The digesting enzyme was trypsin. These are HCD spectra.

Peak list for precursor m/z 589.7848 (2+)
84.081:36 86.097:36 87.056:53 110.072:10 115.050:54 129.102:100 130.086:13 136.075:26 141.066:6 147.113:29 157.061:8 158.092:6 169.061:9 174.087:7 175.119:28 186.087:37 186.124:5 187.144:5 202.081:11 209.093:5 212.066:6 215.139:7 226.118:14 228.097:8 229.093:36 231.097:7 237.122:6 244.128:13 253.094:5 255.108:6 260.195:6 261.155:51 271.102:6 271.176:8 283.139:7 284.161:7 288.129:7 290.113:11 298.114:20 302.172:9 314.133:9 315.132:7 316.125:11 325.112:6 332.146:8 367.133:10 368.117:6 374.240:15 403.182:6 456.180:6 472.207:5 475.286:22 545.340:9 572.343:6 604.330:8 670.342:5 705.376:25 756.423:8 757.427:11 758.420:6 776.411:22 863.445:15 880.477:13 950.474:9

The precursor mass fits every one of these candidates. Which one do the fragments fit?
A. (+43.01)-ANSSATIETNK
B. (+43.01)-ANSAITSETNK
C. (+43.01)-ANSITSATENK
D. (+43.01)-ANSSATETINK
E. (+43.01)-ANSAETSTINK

D fits best. b and y ions with a match: 10 for A, 7 for B, 7 for C, 12 for D and 9 for E.

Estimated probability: 0.99
Fragment ions:
84.081: Imm-K-NH3
86.097: Imm-L/I
87.056: a1
115.050: b1
129.102: y1-H2O
130.086: y1-NH3
147.113: y1
174.087: internal-NS-CO
187.144: internal-TI-CO
202.081: internal-NS
212.066: b2-NH3
215.139: internal-TI
229.093: b2
231.097: internal-TE
244.128: y2-NH3
261.155: y2
288.129: a3
298.114: b3-H2O
314.133: internal-TET-H2O
316.125: b3
332.146: internal-TET
374.240: y3
403.182: internal-ATET
456.180: b5-H2O
475.286: y4
604.330: y5
705.376: y6
776.411: y7
863.445: y8
950.474: y9